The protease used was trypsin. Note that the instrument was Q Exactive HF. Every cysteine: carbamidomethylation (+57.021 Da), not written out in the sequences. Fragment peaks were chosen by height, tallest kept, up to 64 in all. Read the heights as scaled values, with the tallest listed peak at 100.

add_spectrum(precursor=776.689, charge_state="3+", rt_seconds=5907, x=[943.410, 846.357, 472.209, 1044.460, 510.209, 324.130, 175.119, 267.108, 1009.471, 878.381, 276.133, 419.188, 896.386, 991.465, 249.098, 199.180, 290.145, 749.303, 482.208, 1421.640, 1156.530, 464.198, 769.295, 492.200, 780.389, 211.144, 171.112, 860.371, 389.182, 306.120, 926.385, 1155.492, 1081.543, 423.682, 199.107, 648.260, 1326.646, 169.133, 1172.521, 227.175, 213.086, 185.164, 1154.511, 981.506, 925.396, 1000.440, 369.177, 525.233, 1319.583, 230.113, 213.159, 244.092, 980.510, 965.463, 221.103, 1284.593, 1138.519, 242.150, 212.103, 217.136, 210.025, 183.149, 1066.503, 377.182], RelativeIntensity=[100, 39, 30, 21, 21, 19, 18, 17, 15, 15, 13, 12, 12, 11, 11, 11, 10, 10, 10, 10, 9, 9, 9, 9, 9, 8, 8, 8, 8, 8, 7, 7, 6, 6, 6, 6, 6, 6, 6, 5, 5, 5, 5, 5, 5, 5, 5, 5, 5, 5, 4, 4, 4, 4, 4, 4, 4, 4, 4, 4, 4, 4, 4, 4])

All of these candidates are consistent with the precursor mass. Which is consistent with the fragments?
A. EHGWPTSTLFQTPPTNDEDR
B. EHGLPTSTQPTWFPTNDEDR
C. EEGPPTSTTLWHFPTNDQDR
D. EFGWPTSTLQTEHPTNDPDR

EHGWPTSTLFQTPPTNDEDR, choice A.

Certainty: almost certain, 99%
Annotated peaks: {"943.410": "y8+", "846.357": "y7+", "472.209": "y8++", "1044.460": "y9+", "510.209": "b4+", "324.130": "b3+", "175.119": "y1+", "267.108": "b2+", "1009.471": "b9+", "878.381": "b8-H2O+", "276.133": "int. FQ", "419.188": "y3+", "896.386": "b8+", "991.465": "b9-H2O+", "249.098": "b2-H2O+", "290.145": "y2+", "749.303": "y6+", "1156.530": "b10+", "492.200": "b4-H2O+", "171.112": "int. PT-CO", "306.120": "b3-H2O+", "926.385": "y8-NH3+", "1155.492": "y10-NH3+", "423.682": "y7++", "199.107": "int. PT", "648.260": "y5+", "1172.521": "y10+", "1154.511": "y10-H2O+", "925.396": "y8-H2O+", "525.233": "int. PPTND", "1319.583": "y11+", "230.113": "int. QT", "1284.593": "b11+", "1138.519": "b10-H2O+", "212.103": "int. QT-H2O", "377.182": "int. FQT"}